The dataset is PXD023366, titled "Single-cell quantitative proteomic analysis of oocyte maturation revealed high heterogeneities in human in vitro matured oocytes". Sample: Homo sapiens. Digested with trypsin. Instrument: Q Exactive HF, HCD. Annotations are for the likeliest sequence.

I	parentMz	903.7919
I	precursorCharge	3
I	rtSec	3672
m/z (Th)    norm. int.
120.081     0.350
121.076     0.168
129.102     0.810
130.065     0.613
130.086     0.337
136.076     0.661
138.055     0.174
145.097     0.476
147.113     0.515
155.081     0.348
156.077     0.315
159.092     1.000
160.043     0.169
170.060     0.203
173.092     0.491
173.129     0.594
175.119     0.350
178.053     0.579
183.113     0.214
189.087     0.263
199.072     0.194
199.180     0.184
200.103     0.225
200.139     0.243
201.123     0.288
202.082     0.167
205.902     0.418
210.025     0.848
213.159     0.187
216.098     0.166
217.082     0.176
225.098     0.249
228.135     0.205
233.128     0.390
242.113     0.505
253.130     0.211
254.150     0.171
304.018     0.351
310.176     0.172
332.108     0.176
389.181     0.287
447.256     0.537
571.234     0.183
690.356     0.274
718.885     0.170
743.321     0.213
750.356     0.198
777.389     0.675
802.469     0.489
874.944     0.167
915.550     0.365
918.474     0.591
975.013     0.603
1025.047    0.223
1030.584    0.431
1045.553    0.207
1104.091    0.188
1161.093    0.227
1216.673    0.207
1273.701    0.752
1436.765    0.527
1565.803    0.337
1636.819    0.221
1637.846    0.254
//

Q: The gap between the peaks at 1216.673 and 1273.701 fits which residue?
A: With a residue mass of 57.021, glycine (G) matches the gap of 57.028.

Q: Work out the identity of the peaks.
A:
y1	147.113
y7	802.469
y8	915.550
y9	1030.584
y11	1216.673
y12	1273.701
y13	1436.765
y13++	718.885
y14	1565.803
y17++	918.474
y18++	975.013
y22++	1161.093
b2	173.092
y1-H2O	129.102
y1-NH3	130.086
b2-H2O	155.081
b3-H2O	242.113
b8-H2O	743.321
a2	145.097
internal-SED	332.108
Y immonium	136.076

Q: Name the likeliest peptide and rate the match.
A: ATSEDGTVIAQAEYGSVDIGEEVLKK
Probability: 0.99
Competing matches: nothing close

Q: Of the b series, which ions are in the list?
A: b2.